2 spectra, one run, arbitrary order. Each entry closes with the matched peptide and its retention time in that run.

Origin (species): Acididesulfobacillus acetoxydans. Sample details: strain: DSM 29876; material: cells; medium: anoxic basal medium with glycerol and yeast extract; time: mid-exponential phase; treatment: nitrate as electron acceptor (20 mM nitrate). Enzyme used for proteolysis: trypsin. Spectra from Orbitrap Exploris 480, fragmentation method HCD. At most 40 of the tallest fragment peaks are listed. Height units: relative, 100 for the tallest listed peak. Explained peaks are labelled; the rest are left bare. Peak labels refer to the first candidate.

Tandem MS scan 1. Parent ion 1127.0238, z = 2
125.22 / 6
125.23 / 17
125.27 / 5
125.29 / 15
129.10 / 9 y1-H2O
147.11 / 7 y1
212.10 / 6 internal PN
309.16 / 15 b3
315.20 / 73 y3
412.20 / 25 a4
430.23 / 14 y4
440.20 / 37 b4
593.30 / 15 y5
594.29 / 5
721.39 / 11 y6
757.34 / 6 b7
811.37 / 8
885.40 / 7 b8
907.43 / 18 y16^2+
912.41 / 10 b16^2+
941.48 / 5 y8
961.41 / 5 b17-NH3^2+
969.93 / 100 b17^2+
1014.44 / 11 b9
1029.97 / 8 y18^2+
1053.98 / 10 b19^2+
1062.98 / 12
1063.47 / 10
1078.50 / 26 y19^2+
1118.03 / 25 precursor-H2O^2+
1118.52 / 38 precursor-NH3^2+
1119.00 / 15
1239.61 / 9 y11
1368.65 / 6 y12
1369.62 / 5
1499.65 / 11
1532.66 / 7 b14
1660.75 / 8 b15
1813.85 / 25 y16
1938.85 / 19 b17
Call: PPNMPGYQENPSGYKYDPAK
Estimated probability: 0.99
Runners-up: none in contention
Recorded at 35.1 min

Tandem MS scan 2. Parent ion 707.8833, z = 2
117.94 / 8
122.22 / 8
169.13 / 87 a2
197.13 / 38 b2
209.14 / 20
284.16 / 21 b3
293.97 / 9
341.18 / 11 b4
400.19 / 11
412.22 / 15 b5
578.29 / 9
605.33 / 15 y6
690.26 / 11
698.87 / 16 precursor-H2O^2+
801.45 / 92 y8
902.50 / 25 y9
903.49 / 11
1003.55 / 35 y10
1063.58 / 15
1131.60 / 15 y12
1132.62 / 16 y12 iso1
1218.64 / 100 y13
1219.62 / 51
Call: PVSGATTPVSGQSVK
Estimated probability: 0.99
Runners-up: none in contention
Recorded at 9.5 min